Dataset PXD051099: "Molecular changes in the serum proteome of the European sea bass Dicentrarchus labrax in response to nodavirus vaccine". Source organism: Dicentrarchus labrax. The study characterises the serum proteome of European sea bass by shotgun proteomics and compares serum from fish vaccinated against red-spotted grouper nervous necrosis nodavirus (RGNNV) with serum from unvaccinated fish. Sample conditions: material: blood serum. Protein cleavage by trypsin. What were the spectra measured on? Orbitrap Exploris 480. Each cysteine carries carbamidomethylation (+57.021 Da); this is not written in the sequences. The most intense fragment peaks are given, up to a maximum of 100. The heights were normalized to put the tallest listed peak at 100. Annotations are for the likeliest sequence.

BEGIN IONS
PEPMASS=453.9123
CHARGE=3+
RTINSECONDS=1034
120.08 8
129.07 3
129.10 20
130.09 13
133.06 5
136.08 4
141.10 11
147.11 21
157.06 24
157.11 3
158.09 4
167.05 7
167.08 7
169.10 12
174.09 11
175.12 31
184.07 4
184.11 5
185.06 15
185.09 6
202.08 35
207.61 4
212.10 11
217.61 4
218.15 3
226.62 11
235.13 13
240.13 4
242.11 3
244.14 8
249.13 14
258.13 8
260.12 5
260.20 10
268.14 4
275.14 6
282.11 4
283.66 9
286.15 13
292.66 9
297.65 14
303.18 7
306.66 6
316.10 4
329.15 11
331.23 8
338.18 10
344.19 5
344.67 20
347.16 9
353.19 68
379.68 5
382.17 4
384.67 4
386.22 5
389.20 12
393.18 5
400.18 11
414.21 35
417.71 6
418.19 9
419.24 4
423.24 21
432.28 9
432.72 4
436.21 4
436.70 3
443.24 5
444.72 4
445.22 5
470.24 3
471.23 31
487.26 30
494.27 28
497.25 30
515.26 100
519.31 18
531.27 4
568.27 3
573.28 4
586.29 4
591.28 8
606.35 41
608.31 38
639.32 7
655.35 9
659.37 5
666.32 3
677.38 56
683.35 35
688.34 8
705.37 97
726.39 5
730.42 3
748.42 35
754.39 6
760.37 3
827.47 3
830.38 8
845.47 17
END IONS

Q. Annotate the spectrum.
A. y1 (147.11) | y2 (260.20) | y3 (331.23) | y4 (432.28) | y5 (519.31) | y6 (606.35) | y7 (677.38) | y8 (748.42) | y9 (845.47) | y9 2+ (423.24) | b2 (286.15) | b3 (414.21) | b3 2+ (207.61) | b4 (515.26) | b4 2+ (258.13) | b5 2+ (306.66) | b6 (683.35) | b7 (754.39) | y1-H2O (129.10) | y1-NH3 (130.09) | y7-H2O (659.37) | y9-H2O (827.47) | b2-H2O (268.14) | b4-H2O (497.25) | b4-H2O 2+ (249.13) | b5-H2O 2+ (297.65) | b6-NH3 (666.32) | a3 (386.22) | a4 (487.26) | a6 (655.35) | a7 (726.39) | internal-PAA (240.13) | internal-STA-H2O (242.11) | internal-STA (260.12) | internal-ASST (347.16)

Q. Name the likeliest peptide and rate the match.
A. REQTPAASSTAIK, almost certain, 99%

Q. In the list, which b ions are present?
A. b2, b3, b4, b5, b6 and b7.

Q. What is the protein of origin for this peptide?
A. Serotransferrin (C3TVB1), residues 330 to 342; number of other genes with the same peptide: 5.

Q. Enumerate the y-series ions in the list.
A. y1, y2, y3, y4, y5, y6, y7, y8 and y9.